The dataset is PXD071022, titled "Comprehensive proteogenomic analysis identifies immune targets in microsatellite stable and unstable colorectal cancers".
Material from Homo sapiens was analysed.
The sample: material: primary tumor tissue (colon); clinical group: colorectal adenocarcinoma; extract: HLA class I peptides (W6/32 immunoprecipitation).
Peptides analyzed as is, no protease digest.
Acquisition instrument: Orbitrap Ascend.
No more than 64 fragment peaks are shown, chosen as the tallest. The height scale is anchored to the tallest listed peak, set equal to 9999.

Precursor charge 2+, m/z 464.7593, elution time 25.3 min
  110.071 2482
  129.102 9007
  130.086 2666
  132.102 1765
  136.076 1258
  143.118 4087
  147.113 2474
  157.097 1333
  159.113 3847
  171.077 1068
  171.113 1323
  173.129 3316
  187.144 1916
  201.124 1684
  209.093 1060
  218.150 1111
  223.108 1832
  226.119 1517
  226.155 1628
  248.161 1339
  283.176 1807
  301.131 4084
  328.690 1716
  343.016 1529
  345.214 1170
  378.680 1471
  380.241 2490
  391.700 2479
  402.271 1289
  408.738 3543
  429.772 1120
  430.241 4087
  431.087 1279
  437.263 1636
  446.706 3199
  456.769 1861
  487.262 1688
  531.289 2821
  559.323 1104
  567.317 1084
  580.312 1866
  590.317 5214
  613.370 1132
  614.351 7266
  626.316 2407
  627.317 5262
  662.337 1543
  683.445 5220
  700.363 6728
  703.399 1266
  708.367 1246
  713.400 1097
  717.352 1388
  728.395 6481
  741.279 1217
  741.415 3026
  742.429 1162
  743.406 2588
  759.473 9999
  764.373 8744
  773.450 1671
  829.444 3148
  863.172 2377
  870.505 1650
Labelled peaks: {"147.113": "y1", "218.150": "y2", "402.271": "y4", "614.351": "y6", "728.395": "y7", "829.444": "y8", "201.124": "b2", "129.102": "y1-H2O", "130.086": "y1-NH3", "173.129": "a2"}
Sequences that fit:
1) VTNPDIAAK, very strong, 99%
Chemical formula: C40H69N11O14
Matched intensity: 22%
Bonds covered: 6 of 8
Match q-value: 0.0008
Protein: Small subunit processome component 20 homolog (UTP20, O75691)
Residues: 2736-2744
Precursor neutral mass: 927.504 Da
Stretches of unproven order: P4-D5, I6-A7